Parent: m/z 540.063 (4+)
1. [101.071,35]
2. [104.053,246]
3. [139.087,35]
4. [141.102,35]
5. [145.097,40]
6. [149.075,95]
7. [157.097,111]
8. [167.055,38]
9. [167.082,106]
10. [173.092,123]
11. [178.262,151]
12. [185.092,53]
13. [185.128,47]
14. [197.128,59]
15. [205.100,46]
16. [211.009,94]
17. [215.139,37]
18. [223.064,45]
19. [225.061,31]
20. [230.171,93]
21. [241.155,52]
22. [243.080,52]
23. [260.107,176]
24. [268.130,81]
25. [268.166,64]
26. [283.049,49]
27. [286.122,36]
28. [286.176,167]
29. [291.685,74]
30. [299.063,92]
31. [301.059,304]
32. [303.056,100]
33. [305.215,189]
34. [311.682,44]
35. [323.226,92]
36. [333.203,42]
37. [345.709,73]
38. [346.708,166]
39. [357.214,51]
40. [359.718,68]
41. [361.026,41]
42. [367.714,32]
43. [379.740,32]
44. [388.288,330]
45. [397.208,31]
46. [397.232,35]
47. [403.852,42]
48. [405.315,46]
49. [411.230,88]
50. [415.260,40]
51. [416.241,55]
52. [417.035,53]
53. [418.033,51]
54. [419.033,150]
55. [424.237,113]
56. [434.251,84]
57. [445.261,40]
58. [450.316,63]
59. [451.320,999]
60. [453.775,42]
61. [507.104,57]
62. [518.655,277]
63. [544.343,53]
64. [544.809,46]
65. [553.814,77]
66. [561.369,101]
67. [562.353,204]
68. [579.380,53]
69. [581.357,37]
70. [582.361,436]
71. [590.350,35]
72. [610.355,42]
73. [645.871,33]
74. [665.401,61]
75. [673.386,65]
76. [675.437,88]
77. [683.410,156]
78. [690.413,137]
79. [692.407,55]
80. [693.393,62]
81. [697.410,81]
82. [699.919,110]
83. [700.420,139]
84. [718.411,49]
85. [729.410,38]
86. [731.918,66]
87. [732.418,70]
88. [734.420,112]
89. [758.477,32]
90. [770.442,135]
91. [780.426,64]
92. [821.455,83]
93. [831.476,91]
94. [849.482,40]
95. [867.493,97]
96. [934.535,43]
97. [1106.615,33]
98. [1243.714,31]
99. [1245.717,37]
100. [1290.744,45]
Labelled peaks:
m/z 451.320: y1
m/z 582.361: y2
m/z 104.053: M immonium
m/z 305.215: tag ion
m/z 260.107: b2
m/z 286.176: int ITA
m/z 346.708: b3^2+
m/z 683.410: y3
m/z 690.413: int QK(+304.21)E
m/z 770.442: y4
m/z 867.493: y5
m/z 411.230: b4^2+
m/z 675.437: int K(+304.21)EI
m/z 434.251: y5^2+
m/z 821.455: b4
m/z 553.814: b7^2+
m/z 291.685: y2^2+
m/z 268.166: int ITA-H2O
m/z 665.401: y3-H2O
m/z 692.407: b3
m/z 243.080: b2-NH3
m/z 357.214: int TALA
m/z 544.809: b7-H2O^2+
m/z 1290.744: b9
m/z 934.535: b5
m/z 610.355: b8^2+
m/z 333.203: y3-H2O^2+
m/z 849.482: y5-H2O
m/z 729.410: b11-NH3^2+
m/z 101.071: Q immonium
m/z 1106.615: b7
m/z 645.871: b9^2+
Peptide: MQK(+304.21)EITALAPSTMK(+304.21), probability 0.99
PTMs: a TMTpro tag on K3 and a TMTpro tag on K14
Elemental formula: C82[13C]14H167N19[15N]4O27S2
Explained intensity: 44%

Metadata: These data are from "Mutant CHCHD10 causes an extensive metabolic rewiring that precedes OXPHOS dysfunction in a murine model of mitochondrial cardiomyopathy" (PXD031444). organism=Mus musculus. The sample: material: heart. The digest was prepared with trypsin. Tandem mass spectra were obtained on Orbitrap Fusion Lumos by means of HCD fragmentation.